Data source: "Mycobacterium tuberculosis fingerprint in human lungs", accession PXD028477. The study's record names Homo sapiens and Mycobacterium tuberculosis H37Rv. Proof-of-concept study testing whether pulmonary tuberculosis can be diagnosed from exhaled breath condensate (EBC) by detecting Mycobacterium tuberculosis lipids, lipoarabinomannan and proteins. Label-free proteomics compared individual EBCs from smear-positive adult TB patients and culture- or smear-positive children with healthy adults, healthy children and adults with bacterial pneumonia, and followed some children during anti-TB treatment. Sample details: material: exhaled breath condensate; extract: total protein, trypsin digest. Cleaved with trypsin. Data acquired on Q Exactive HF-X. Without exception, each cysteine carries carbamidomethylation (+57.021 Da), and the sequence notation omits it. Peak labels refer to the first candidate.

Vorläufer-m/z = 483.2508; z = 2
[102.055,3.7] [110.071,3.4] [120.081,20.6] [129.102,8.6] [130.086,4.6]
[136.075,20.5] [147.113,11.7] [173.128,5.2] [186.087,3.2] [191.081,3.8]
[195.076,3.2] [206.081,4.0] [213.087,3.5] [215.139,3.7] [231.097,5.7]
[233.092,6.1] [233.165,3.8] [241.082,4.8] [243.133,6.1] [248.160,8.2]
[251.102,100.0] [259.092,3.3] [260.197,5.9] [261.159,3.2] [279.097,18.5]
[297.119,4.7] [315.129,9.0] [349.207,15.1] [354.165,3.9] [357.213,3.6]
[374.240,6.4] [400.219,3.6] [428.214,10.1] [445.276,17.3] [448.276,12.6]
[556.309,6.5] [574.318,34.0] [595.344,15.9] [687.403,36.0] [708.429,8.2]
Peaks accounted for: y1 +K = 147.113; y2 +L = 260.197; y3 +N = 374.240; y4 +A = 445.276; y5 +E = 574.318; y6 +I = 687.403; b2 +DY = 279.097; y1-18 = 129.102; y1-17 = 130.086; y3-17 = 357.213; y5-18 = 556.309; a2 = 251.102; int(AN) = 186.087; int(IE-28) = 215.139; int(IE) = 243.133; int(EAN-18) = 297.119; int(EAN) = 315.129; int(IEAN) = 428.214; imm E = 102.055; imm Y = 136.075
Match: DYIEANLK
Confidence: secure
Modified residues: none | Elemental formula: C43H68N10O15 | Cleavages seen: 6 of 7 | Protein: Small ribosomal subunit protein uS13 (rpsM, P9WH61) | Position in protein: 58-65 | Order taken from the database: D1-Y2
Probably mixed in: EELFVTTK [z=2] - y2 = 248.160; b2 = 259.092; y3 = 349.207; y4 = 448.276; y5 = 595.344; y6 = 708.429